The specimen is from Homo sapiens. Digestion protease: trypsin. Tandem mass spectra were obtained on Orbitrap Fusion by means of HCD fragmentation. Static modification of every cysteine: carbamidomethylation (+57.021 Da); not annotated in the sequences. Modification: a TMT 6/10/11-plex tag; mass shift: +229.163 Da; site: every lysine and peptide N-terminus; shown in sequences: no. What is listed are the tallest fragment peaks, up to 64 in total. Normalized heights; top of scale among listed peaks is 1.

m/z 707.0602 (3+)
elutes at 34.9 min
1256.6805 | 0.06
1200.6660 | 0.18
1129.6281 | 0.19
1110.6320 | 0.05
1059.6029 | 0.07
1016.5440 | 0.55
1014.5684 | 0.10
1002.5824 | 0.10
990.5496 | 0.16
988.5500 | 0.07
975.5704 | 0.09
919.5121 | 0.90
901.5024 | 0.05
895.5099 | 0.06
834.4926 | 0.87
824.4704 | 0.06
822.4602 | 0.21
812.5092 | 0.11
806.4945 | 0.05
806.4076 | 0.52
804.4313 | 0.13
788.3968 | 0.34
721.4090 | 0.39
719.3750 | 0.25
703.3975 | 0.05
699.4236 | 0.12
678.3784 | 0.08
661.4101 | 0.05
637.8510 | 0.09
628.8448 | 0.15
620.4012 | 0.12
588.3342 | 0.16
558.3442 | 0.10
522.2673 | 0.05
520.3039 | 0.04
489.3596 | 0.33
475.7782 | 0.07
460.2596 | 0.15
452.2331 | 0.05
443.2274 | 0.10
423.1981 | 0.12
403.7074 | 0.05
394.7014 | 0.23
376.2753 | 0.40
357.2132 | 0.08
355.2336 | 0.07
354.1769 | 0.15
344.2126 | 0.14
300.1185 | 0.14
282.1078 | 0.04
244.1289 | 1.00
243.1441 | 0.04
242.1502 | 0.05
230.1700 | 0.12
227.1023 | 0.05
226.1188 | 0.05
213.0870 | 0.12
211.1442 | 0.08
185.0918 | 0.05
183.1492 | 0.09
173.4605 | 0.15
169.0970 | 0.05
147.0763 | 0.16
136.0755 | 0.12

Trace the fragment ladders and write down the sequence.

The precursor m/z of 707.0602 at charge 3+ translates to a neutral mass of 2118.159 Da.

The y series is read from the C-terminus and starts from water plus a proton (19.018):
y1 376.2753: +357.2575 = K(+229.16)
y2 489.3596: +113.0843 = L/I
y3 620.4012: +131.0416 = M
y5 822.4602: +202.0590 = maybe A + M, or D + S; order not shown
y6 919.5121: +97.0519 = P
y7 990.5496: +71.0375 = A
Remaining mass between the last y ion and MH+: 1128.62 = a gap, left open

b ladder (N-terminus first), start = proton (1.007):
b1 344.2126: +343.2053 = N with the terminal +229.16
b3 588.3342: +244.1216 = maybe F + P, or L/I + M; order not shown
b4 719.3750: +131.0408 = M
b5 806.4076: +87.0326 = S
b7 1016.5440: +210.1364 = maybe L/I + P; order not shown
b8 1129.6281: +113.0841 = L/I
b9 1200.6660: +71.0379 = A

Together the steps give N<244.1216>MS<210.1364>LAP<202.0590>MLK, with each open stretch written as its mass. I and L are not distinguished.

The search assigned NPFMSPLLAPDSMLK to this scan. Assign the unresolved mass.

244.1216: PF, 244.121 by calculation
210.1364: PL, 210.137 by calculation
202.0590: DS, 202.059 by calculation
The peptide's calculated mass is 2118.162 Da.

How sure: 0.99
What each peak is: [(169.0970, "AP internal"), (183.1492, "PL-28 internal"), (185.0918, "SP internal"), (211.1442, "PL internal"), (213.0870, "PD internal"), (230.1700, "tag ion"), (282.1078, "PDS-18 internal"), (300.1185, "PDS internal"), (344.2126, "b1"), (376.2753, "y1"), (460.2596, "y6^2"), (489.3596, "y2"), (588.3342, "b3"), (620.4012, "y3"), (719.3750, "b4"), (788.3968, "b5-18"), (806.4076, "b5"), (822.4602, "y5"), (901.5024, "y6-18"), (919.5121, "y6"), (988.5500, "a7"), (990.5496, "y7"), (1016.5440, "b7"), (1129.6281, "b8"), (1200.6660, "b9")]